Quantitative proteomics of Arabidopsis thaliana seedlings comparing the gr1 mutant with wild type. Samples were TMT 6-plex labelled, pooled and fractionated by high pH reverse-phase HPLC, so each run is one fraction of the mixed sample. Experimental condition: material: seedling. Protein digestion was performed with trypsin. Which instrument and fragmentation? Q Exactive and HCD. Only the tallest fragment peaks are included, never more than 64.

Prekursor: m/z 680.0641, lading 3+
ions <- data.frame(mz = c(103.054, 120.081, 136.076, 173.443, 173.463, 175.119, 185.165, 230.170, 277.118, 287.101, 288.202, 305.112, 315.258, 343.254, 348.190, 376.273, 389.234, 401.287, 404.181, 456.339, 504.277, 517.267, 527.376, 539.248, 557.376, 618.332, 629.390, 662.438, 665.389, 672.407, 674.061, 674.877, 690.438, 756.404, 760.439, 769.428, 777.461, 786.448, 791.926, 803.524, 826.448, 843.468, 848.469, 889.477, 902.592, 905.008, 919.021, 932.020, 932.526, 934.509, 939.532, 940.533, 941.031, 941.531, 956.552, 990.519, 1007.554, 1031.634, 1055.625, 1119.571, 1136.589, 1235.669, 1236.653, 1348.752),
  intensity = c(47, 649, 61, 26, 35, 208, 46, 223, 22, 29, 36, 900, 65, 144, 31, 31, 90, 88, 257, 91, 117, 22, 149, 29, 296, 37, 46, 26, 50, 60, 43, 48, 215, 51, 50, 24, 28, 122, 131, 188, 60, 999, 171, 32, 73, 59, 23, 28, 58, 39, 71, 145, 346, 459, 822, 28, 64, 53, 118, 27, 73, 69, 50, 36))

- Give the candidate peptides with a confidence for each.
  (+229.16)-LLAYLVETEMNK(+229.16)R, probability 0.99

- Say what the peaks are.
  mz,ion
230.170,whole tag
690.438,b4
175.119,y1
803.524,b5
848.469,y12^2+
527.376,b3
343.254,b1
791.926,y11^2+
504.277,y6^2+
456.339,b2
389.234,y4^2+
902.592,b6
1136.589,y7
1235.669,y8
315.258,a1
1007.554,y6
136.076,imm. Y
1031.634,b7
756.404,y10^2+
760.439,y4-NH3
674.877,y9^2+
629.390,y3-NH3
674.061,precursor-H2O^3+
618.332,y8^2+
1348.752,y9
889.477,y5-NH3
348.190,int. LAY
990.519,y6-NH3
777.461,y4
1119.571,y7-NH3

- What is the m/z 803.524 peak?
  mz=803.524; ion=b5; description=the first 5 residues (LLAYL), charge 1+